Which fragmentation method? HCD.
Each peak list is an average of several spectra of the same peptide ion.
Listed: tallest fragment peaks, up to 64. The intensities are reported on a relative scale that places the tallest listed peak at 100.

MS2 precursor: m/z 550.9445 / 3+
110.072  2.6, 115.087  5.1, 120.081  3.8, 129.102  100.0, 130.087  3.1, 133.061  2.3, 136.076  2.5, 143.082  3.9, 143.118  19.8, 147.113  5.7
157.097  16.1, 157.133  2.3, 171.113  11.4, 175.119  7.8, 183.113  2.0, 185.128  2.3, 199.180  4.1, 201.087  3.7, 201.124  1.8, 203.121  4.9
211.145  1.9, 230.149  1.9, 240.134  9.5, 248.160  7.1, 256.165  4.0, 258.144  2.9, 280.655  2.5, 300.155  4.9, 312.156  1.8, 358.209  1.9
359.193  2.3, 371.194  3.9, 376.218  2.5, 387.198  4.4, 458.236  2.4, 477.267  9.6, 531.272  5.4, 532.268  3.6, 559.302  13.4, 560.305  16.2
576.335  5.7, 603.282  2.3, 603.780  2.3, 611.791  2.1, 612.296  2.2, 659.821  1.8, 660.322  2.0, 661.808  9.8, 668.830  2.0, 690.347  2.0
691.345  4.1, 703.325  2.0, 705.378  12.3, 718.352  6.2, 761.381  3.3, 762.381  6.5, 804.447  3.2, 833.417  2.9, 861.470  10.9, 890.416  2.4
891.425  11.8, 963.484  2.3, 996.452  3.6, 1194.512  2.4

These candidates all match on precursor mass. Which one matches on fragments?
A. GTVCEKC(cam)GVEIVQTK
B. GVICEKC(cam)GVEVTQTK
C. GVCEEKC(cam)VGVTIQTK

Choice B, GVICEKC(cam)GVEVTQTK.

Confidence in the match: 99%
Peak annotations: a2 129.102, y1-NH3 130.087, y1 147.113, b2 157.097, internal VT-H2O 183.113, internal VT 201.124, y2-H2O 230.149, internal EK-H2O 240.134, y2 248.160, internal EK 258.144, y3-H2O 358.209, y3-NH3 359.193, y3 376.218, y4 477.267, y5 576.335, y6 705.378, y7 804.447, y8 861.470